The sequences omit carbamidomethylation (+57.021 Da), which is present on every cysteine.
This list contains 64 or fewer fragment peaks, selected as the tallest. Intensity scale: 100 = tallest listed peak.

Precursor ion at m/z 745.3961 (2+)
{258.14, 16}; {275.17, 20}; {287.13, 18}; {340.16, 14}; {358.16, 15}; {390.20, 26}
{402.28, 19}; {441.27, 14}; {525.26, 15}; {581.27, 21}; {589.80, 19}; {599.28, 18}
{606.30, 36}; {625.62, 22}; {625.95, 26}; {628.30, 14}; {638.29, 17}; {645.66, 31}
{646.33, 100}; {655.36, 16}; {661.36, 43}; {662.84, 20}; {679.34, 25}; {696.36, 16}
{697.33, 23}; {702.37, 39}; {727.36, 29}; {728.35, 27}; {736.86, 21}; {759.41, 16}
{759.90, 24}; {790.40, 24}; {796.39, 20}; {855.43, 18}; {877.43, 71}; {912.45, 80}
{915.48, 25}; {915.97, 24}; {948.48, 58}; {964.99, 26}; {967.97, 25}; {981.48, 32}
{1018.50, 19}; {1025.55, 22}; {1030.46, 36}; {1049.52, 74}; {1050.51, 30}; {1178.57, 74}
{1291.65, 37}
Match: VVIETASEGSDVKR (prob. 99%)
Modified residues: none | Elemental formula: C62H108N18O24 | Theoretical neutral mass: 1488.7784 Da | Mass error: -0.5 ppm | Bonds covered: 8 of 13 | Protein match: FHA domain/tetratricopeptide repeat protein (MXAN_2520, Q1D9D4) | Position in protein: 680-693
Ion assignments:
646.33  y12^2
1178.57  y11
1049.52  y10
877.43  y8
948.48  y9
661.36  y6
1291.65  y12
790.40  y7
581.27  y11-17^2
589.80  y11^2
402.28  y3
525.26  y10^2
441.27  b4

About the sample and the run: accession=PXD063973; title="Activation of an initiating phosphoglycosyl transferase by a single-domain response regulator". Sample organism: Myxococcus xanthus DK 1622. Experimental condition: strain: DK1622 background; material: cells. The proteins underwent trypsin digestion. Setup: Orbitrap Exploris 480, HCD.